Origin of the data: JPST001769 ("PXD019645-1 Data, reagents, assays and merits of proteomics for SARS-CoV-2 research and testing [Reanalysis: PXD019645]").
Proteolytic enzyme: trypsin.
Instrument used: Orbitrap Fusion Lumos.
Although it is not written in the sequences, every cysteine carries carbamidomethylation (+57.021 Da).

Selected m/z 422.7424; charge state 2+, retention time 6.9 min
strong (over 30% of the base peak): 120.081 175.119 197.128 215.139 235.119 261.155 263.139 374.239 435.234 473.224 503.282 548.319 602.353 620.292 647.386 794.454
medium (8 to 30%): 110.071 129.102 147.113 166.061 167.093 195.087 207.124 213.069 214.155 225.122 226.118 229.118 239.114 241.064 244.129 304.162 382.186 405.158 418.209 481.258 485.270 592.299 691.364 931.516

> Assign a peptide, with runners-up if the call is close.
ELVELNK (99%)

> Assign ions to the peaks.
147.113 is y1, 261.155 is y2, 374.239 is y3, 503.282 is y4, 602.353 is y5, 129.102 is y1-H2O, 244.129 is y2-NH3, 485.270 is y4-H2O, 225.122 is b2-H2O, 215.139 is a2